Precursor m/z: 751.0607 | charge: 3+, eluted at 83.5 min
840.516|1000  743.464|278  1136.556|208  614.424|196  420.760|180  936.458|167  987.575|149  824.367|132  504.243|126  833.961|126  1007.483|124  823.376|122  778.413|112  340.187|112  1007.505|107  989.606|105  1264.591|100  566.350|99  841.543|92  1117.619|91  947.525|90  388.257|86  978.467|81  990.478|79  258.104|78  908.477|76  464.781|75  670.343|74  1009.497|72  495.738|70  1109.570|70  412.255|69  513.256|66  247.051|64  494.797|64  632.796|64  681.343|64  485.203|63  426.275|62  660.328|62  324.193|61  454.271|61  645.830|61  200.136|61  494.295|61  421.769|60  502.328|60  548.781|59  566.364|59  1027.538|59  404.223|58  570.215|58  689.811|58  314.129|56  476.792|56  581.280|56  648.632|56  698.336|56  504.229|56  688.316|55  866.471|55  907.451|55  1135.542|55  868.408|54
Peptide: C(+39.99)TIQVTHLAQEFPEIIIQK (70%)
Assigned peaks:
mz,ion
840.516,y(7)
743.464,y(6)
614.424,y(5)
420.760,y(7)++
936.458,b(8)
987.575,y(8)
504.243,b(9)++
833.961,y(14)++
823.376,b(7)
340.187,internal PEI
1007.505,b(9)
1264.591,b(11)
566.350,internal PEIII
947.525,y(16)++
388.257,y(3)
990.478,b(9)-NH3
495.738,b(9)-NH3++
412.255,y(7)-NH3++
494.797,y(8)++ isotope
632.796,b(11)++
494.295,y(8)++
1135.542,b(10)

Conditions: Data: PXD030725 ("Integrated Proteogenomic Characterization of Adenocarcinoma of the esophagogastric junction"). Species: Homo sapiens. Digestion of the proteins employed trypsin. Acquired on autoflex.